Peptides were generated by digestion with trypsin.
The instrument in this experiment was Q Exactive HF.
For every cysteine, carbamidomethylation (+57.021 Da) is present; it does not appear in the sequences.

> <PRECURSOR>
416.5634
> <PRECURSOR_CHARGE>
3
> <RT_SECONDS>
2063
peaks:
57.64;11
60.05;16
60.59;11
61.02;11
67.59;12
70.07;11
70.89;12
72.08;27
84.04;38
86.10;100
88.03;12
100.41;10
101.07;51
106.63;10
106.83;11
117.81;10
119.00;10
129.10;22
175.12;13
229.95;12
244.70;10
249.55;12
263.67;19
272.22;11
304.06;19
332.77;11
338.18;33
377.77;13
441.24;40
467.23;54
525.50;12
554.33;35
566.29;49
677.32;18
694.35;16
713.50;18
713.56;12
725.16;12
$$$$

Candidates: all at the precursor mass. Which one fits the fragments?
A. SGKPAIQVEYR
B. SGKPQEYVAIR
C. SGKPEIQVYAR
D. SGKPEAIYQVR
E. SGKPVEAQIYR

Candidate A. Totals of matched b and y ions: 7 for A, 1 for B, 1 for C, 1 for D and 2 for E.

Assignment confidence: 99%
Fragment assignments: y1 at 175.12 | y2 at 338.18 | y3 at 467.23 | y4 at 566.29 | y5 at 694.35 | b5 at 441.24 | b6 at 554.33 | y5-17 at 677.32 | a1 at 60.05 | immonium P at 70.07 | immonium V at 72.08 | immonium E-18 at 84.04 | immonium L/I at 86.10 | immonium Q at 101.07